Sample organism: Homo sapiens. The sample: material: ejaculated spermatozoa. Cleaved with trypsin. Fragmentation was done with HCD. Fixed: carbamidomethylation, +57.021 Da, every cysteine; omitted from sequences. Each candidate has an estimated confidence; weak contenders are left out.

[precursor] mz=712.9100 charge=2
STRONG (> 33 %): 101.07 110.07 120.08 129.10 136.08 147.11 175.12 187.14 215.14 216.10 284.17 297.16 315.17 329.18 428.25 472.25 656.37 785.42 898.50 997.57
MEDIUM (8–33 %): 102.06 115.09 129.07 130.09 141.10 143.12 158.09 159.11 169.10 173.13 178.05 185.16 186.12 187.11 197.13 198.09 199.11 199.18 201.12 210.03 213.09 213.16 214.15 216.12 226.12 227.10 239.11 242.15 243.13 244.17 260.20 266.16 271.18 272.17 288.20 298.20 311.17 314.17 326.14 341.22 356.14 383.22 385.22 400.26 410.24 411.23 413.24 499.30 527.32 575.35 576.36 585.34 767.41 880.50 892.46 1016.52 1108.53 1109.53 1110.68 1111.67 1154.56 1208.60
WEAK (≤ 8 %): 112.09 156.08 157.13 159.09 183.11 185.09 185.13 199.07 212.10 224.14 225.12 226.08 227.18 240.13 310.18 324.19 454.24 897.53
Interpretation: VSQLVLQ[Deamidated]AISTHK
Reliability: almost certain
Modified residues: deamidation on Q7 | Elemental formula: C63H109N17O20 | Intensity explained: 49% | Protein match: Testis-specific H1 histone (H1-7, Q75WM6) | Position in protein: 60-72 | Species: Homo sapiens | Order not shown by the fragments: V1-S2
Marked peaks: 101.07: Imm-Q; 898.50: y8; 129.10: y1-H2O; 428.25: b4; 997.57: y9; 297.16: b3-H2O; 110.07: Imm-H; 315.17: b3; 472.25: y4; 785.42: y7; 147.11: y1; 329.18: internal SQL; 284.17: y2; 656.37: y6; 130.09: y1-NH3; 266.16: y2-H2O; 385.22: y3; 400.26: a4; 585.34: y5; 187.11: b2; 169.10: b2-H2O; 767.41: y7-H2O; 159.11: a2; 410.24: b4-H2O; 341.22: internal QLV; 314.17: internal LQ[Deamidated]A; 411.23: b4-NH3; 527.32: b5; 311.17: internal SQL-H2O; 413.24: internal VLQ[Deamidated]A; 880.50: y8-H2O; 454.24: y4-H2O